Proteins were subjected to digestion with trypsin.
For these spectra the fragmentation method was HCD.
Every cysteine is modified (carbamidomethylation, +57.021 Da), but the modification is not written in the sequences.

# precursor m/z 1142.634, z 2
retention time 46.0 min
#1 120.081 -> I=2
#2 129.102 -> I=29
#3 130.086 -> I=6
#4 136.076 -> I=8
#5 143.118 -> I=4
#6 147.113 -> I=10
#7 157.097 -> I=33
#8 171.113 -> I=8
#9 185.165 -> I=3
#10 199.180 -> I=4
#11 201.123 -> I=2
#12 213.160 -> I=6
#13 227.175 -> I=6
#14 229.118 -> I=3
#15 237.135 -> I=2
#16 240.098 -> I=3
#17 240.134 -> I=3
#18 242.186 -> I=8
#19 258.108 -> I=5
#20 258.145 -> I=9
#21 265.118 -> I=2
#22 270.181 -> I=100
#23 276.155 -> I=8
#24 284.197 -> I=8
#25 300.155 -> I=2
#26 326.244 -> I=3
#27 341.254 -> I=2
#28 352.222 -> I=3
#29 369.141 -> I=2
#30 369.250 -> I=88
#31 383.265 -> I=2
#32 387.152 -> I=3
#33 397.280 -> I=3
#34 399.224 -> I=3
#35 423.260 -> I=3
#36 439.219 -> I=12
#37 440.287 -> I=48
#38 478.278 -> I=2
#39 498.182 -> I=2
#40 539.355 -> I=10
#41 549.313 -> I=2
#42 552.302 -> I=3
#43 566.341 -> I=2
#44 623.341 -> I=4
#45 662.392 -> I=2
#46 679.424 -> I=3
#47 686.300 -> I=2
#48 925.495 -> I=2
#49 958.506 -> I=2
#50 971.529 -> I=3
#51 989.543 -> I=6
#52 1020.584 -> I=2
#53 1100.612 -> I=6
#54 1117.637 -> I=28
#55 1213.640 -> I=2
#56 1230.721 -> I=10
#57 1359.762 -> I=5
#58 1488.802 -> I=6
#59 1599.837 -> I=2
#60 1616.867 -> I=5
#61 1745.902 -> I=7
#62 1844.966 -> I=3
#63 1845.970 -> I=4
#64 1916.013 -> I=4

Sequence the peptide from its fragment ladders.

The precursor ion (m/z 1142.634, charge 2+) has a neutral mass of 2283.253 Da.

y series, C-terminal residue first, counted from water plus a proton (19.018):
y1 147.113: +128.095 = K
y2 276.155: +129.042 = E
y3 439.219: +163.064 = Y
y4 552.302: +113.083 = L/I
y5 623.341: +71.039 = A
y? 1020.584: +397.243 = an unread stretch
y? 1117.637: +97.053 = P
y? 1230.721: +113.084 = L/I
y? 1359.762: +129.041 = E
y? 1488.802: +129.040 = E
y? 1616.867: +128.065 = Q
y? 1745.902: +129.035 = E
y? 1844.966: +99.064 = V
y? 1916.013: +71.047 = A
Delta mass, final y ion to intact peptide (MH+): 368.25 = an unread stretch

b series, N-terminal residue first, counted from a proton (1.007):
b? 157.097: +156.090 = tentatively R, or G + V, order unknown
b? 270.181: +113.084 = L/I
b? 369.250: +99.069 = V
b? 440.287: +71.037 = A
b? 539.355: +99.068 = V
b? 925.495: +386.140 = an unread stretch

These steps get as far as (156.090 Da)LVAVEQEELP(397.243 Da)ALYEK, leaving the gaps open. L is written for L/I.

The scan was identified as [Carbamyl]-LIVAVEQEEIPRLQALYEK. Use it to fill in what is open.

[Carbamyl]-L accounts for the 156.090 gap (calc. 156.090).
RLQ accounts for the 397.243 gap (calc. 397.244).
Peptide mass: 2283.247 Da (calculated).

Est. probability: 0.99
Peak annotations: a1 at 129.102 | y1-17 at 130.086 | imm. Y at 136.076 | int VA-28 at 143.118 | y1 at 147.113 | b1 at 157.097 | int VA at 171.113 | int IV-28 at 185.165 | int VE-28 at 201.123 | int IV at 213.160 | int VE at 229.118 | int EQ-18 at 240.098 | a2 at 242.186 | int EQ at 258.108 | y2-18 at 258.145 | b2 at 270.181 | y2 at 276.155 | int IVA at 284.197 | int AVE at 300.155 | a3 at 341.254 | int EQE-18 at 369.141 | b3 at 369.250 | int IVAV at 383.265 | int EQE at 387.152 | int VAVE at 399.224 | y3 at 439.219 | b4 at 440.287 | b5 at 539.355 | y4 at 552.302 | int PRLQA at 566.341 | y5 at 623.341 | int PRLQAL at 679.424 | b8 at 925.495 | y16^2+ at 958.506 | y8 at 1020.584 | y9-17 at 1100.612 | y9 at 1117.637 | y10 at 1230.721 | y11 at 1359.762 | y12 at 1488.802 | y13-17 at 1599.837 | y13 at 1616.867 | y14 at 1745.902 | y15 at 1844.966 | y15 M+1 at 1845.970 | y16 at 1916.013